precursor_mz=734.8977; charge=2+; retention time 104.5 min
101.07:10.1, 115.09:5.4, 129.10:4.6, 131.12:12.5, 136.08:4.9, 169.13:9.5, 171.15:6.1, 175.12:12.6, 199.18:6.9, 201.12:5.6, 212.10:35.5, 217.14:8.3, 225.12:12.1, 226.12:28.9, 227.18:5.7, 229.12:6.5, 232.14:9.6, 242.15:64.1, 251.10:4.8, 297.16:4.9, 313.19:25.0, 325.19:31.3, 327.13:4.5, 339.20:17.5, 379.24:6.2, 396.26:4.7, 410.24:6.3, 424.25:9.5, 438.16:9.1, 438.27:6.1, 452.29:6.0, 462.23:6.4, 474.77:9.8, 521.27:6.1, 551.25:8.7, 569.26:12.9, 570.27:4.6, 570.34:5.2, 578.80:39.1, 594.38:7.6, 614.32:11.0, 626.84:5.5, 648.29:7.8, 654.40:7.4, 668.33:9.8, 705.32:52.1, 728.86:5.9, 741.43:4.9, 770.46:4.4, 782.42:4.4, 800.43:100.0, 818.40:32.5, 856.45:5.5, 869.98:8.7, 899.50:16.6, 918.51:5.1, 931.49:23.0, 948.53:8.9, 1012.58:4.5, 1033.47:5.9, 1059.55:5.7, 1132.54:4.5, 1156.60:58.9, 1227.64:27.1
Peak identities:
immonium Q	101.07
y1	175.12
int. LL-CO	199.18
b2-NH3	225.12
int. PQ	226.12
int. LL	227.18
y2	232.14
b2	242.15
int. QAP	297.16
b3	313.19
int. PQL	339.20
b4	410.24
int. PQLL	452.29
y4	462.23
b5-NH3	521.27
y11(2+)	578.80
y12(2+)	614.32
y6	648.29
y7	705.32
y8	818.40
y9	931.49
y10	1059.55
y11	1156.60
y12	1227.64
Best match: IQAPQLLGGETEGR
Conf.: 99%
Competing matches: n/a
Modifications: none | Chemical formula: C62H105N19O22 | Calculated mass: 1467.7682 Da | Precursor mass error: +8.6 ppm | Explained intensity: 53% | Source protein: Coiled-coil domain-containing protein 88B (CCDC88B, A6NC98) | Location: 614-627 | Species: Homo sapiens | Order not shown by the fragments: I1-Q2, G9-E10, T11-E12

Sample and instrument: The sample material stems from Homo sapiens. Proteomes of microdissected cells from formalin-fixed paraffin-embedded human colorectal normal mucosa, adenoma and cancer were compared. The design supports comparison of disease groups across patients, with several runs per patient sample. Sample details: material: colorectal tissue, microdissected cells (FFPE); clinical group: adenoma. Proteolytic enzyme: trypsin. Tandem mass spectra were obtained by HCD.